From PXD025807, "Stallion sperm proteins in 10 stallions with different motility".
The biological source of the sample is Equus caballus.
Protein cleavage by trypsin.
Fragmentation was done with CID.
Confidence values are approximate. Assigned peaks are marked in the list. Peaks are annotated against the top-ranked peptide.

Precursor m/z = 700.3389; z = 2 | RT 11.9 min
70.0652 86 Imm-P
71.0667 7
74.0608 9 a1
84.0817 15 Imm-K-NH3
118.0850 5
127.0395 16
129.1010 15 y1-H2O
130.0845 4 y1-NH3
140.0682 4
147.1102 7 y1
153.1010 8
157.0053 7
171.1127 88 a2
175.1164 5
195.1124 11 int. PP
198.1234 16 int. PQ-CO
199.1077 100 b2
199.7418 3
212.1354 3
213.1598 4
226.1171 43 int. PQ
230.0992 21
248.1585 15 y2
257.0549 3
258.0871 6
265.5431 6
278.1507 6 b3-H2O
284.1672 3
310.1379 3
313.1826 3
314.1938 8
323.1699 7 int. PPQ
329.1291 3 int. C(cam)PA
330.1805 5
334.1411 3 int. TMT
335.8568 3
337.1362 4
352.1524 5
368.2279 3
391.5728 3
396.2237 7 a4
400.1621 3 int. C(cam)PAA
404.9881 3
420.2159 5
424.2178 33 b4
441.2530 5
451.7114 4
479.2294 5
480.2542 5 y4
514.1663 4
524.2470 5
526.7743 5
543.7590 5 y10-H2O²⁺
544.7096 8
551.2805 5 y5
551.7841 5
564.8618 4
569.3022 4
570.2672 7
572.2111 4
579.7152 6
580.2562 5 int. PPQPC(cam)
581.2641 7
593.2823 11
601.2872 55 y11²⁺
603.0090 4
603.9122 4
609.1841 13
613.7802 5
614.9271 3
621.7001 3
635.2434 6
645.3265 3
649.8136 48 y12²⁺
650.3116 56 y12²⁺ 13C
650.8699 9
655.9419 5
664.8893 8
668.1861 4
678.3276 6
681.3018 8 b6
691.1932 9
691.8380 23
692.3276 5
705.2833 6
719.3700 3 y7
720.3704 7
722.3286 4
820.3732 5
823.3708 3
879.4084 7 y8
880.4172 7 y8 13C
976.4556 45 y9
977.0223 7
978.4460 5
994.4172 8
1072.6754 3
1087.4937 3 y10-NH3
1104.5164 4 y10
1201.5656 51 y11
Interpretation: TPPQPC(cam)PAATMTK, 99%
PTMs: carbamidomethylation on C6
Molecular formula: C59H98N16O19S2
Precursor mass error: -0.2 ppm
Share of listed intensity explained: 67%
Backbone bonds with an ion: 10 of 12
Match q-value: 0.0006
Observed mass: 1398.663 Da
Order not fixed by the main ion series: P7-A8, T10-M11